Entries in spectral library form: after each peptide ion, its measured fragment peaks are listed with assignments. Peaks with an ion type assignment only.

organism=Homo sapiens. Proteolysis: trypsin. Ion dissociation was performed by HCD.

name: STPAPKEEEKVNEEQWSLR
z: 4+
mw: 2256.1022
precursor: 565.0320
MZ: [101.072, 102.056, 141.102, 159.092, 161.092, 169.097, 173.129, 175.119, 189.087, 201.124, 226.155, 244.092, 272.649, 288.201, 336.186, 375.235, 560.779, 561.316, 601.964, 634.318, 658.000, 672.349, 689.376, 690.351, 709.350, 818.414, 829.387, 838.394, 840.423, 902.454, 942.462, 947.452, 950.973, 1061.500, 1160.555]
i: [17, 18, 57, 43, 100, 54, 25, 34, 87, 20, 23, 6, 11, 8, 10, 55, 7, 80, 9, 84, 18, 11, 37, 77, 8, 12, 6, 18, 7, 10, 7, 10, 43, 19, 6]
annotation: ["immonium Q", "immonium E", "int PA-CO", "immonium W", "a2", "int PA", "int SL-CO", "y1", "b2", "int SL", "int PK", "int NE", "y4-NH3++", "y2", "y5-H2O++", "y3", "precursor-NH3++++", "y4", "y14+++", "y15+++", "y16+++", "y5-NH3", "y5", "y17+++", "y11++", "y6", "y13-H2O++", "y13++", "b8", "y14++", "y15-NH3++", "y7", "y15++", "y8", "y9"]
Confidence: very strong

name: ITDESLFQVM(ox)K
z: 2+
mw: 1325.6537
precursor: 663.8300
MZ: [120.081, 129.103, 130.086, 147.113, 187.145, 197.129, 215.140, 217.082, 230.152, 233.167, 245.077, 261.159, 294.149, 312.156, 314.099, 330.166, 332.110, 346.125, 393.219, 431.216, 459.212, 521.275, 528.234, 546.240, 604.347, 607.294, 631.833, 654.829, 659.332, 668.347, 781.429, 868.463, 934.457, 997.503, 1112.531, 1213.583]
i: [14, 5, 4, 17, 54, 2, 60, 9, 2, 2, 10, 3, 30, 15, 4, 19, 5, 15, 20, 4, 14, 27, 14, 14, 9, 25, 15, 23, 10, 49, 20, 45, 5, 12, 100, 36]
annotation: ["immonium F", "y1-H2O", "y1-NH3", "y1", "a2", "b2-H2O", "b2", "int TD", "y2-CH4SO", "int LF-CO", "int DE", "int LF", "y2", "b3-H2O", "int DES-H2O", "b3", "int DES", "int TDE", "y3", "a4", "b4", "y4", "b5-H2O", "b5", "y5-CH4SO", "y10++", "precursor-CH4SO++", "precursor-H2O++", "b6", "y5", "y6", "y7", "b8", "y8", "y9", "y10"]
Confidence: strong